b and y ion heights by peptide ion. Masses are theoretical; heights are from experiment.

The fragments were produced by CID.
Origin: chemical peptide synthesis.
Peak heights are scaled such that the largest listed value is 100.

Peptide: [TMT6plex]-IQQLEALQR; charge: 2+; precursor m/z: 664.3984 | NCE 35
303.18   4 = y2+
343.25   35 = b1+
416.26   7 = y3+
471.31   26 = b2+
487.30   98 = y4+
599.37   37 = b3+
616.34   18 = y5+
712.46   28 = b4+
729.43   17 = y6+
841.50   100 = b5+
857.48   28 = y7+
912.54   50 = b6+
985.54   69 = y8+
1025.62   41 = b7+
1153.68   35 = b8+

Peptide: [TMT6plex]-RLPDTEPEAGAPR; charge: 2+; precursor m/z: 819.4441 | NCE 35
272.17   2 = y2+
343.21   2 = y3+
386.27   14 = b1+
400.23   2 = y4+
471.27   39 = y5+
499.36   5 = b2+
570.27   1 = y11++
584.31   3 = b8++
596.41   1 = b3+
619.83   2 = b9++
648.34   5 = b10++
683.86   4 = b11++
697.36   56 = y7+
711.44   89 = b4+
732.39   5 = b12++
826.41   2 = y8+
927.45   100 = y9+
941.53   32 = b6+
1042.48   3 = y10+
1139.53   26 = y11+
1167.62   24 = b8+
1238.66   2 = b9+
1252.62   16 = y12+
1295.68   3 = b10+
1366.72   8 = b11+
1463.77   3 = b12+

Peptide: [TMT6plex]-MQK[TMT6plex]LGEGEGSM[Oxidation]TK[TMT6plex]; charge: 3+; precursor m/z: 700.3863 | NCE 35
480.31   33 = b4++
573.34   100 = b6++
666.37   100 = b8++
738.40   33 = b10++
768.41   33 = y5+
954.48   33 = y7+

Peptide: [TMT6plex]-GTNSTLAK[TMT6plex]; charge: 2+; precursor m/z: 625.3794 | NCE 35
287.19   20 = b1+
331.23   15 = y4++
374.74   5 = y5++
376.28   100 = y1+
388.24   20 = b2+
431.76   6 = y6++
447.31   90 = y2+
482.29   6 = y7++
502.28   54 = b3+
560.40   65 = y3+
589.31   55 = b4+
661.44   57 = y4+
690.36   52 = b5+
748.48   68 = y5+
803.45   78 = b6+
862.52   39 = y6+
874.48   84 = b7+
963.57   32 = y7+

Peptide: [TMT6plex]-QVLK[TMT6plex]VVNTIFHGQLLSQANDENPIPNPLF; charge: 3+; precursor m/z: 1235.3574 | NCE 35
376.22   1 = y3+
587.32   7 = y5+
797.46   2 = y7+
869.54   1 = b11++
962.08   2 = b13++
1018.62   2 = b14++
1040.54   7 = y9+
1075.17   5 = b15++
1118.68   1 = b16++
1182.60   3 = y21++
1218.23   2 = b18++
1275.25   2 = b19++
1332.77   5 = b20++
1397.29   6 = b21++
1454.31   11 = b22++
1502.83   1 = b23++
1555.74   1 = y14+
1559.38   100 = b24++
1664.92   5 = b26++

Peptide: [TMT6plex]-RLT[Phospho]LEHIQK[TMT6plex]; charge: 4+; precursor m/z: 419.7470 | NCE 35
193.64   3 = b1++
250.18   3 = b2++
252.67   10 = y2++
309.21   43 = y3++
340.69   6 = b3++
353.86   11 = b6+++
376.28   61 = y1+
377.74   16 = y4++
386.27   8 = b1+
391.55   67 = b7+++
393.21   3 = y7+++
397.23   8 = b4++
434.24   23 = b8+++
442.26   4 = y5++
461.75   9 = b5++
499.36   23 = b2+
504.33   68 = y2+
530.28   100 = b6++
586.82   17 = b7++
617.42   3 = y3+
922.50   2 = b5+

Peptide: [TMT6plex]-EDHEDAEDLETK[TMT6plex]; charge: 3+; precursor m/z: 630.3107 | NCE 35
359.21   2 = b1+
370.67   1 = b4++
376.28   18 = y1+
428.19   12 = b5++
463.71   11 = b6++
474.24   3 = b2+
477.32   33 = y2+
517.78   1 = y7++
528.23   24 = b7++
575.30   1 = y8++
585.74   100 = b8++
606.37   31 = y3+
611.30   5 = b3+
639.82   1 = y9++
642.28   19 = b9++
706.80   49 = b10++
708.35   13 = y10++
719.45   10 = y4+
740.34   3 = b4+
757.33   16 = b11++
834.48   8 = y5+
855.37   2 = b5+
926.41   2 = b6+
963.52   2 = y6+

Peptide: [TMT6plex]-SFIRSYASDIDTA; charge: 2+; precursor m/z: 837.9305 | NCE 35
464.27   2 = b2+
492.28   1 = b6++
527.80   1 = b7++
571.31   2 = b8++
577.35   2 = b3+
628.83   67 = b9++
679.83   2 = y12++
685.37   7 = b10++
733.46   6 = b4+
742.88   100 = b11++
793.41   17 = b12++
820.49   2 = b5+
983.55   1 = b6+
1054.59   2 = b7+
1098.51   1 = y10+
1141.62   1 = b8+
1256.65   4 = b9+
1358.66   2 = y12+
1369.73   2 = b10+
1484.76   2 = b11+

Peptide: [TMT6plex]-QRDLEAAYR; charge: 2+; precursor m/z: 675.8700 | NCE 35
338.18   5 = y2+
358.23   12 = b1+
371.72   2 = b4++
409.22   5 = y3+
419.21   5 = y7++
436.25   16 = b5++
471.76   16 = b6++
480.26   99 = y4+
497.26   7 = y8++
507.28   21 = b7++
514.33   22 = b2+
588.81   31 = b8++
609.30   7 = y5+
629.36   77 = b3+
722.38   100 = y6+
742.44   10 = b4+
837.41   41 = y7+
871.48   72 = b5+
942.52   9 = b6+
993.51   2 = y8+
1013.56   20 = b7+
1176.62   44 = b8+

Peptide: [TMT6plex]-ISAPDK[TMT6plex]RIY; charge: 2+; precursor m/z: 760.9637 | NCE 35
343.25   11 = b1+
404.77   15 = y4++
430.29   10 = b2+
451.27   1 = y3+
501.32   14 = b3+
510.81   1 = y6++
546.32   2 = y7++
589.84   3 = y8++
613.88   12 = b7++
670.43   26 = b8++
713.40   86 = b5+
808.52   100 = y4+
1020.60   11 = y6+
1070.66   1 = b6+
1091.64   4 = y7+
1178.67   15 = y8+

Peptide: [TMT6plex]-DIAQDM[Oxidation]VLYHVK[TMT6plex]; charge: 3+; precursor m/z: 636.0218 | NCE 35
306.71   25 = y3++
376.28   100 = y1+
388.24   20 = y4++
444.78   10 = y5++
475.34   55 = y2+
494.31   5 = y6++
529.32   15 = b3+
567.83   35 = y7++
612.40   65 = y3+
625.34   10 = y8++
657.38   10 = b4+
689.37   5 = y9++
716.36   20 = b10++
765.89   40 = b11++
772.40   30 = b5+
775.47   50 = y4+
781.43   5 = y11++
888.55   10 = y5+
919.44   20 = b6+
1018.51   15 = b7+
1131.59   15 = b8+
1294.66   10 = b9+

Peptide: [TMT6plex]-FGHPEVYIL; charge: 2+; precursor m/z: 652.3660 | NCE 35
245.19   1 = y2+
377.24   1 = b1+
399.21   6 = b5++
408.25   5 = y3+
434.26   4 = b2+
448.75   35 = b6++
464.25   2 = y8++
507.32   14 = y4+
530.28   100 = b7++
571.32   17 = b3+
586.82   96 = b8++
733.41   6 = y6+
797.41   3 = b5+
896.48   9 = b6+
927.49   1 = y8+
1059.55   5 = b7+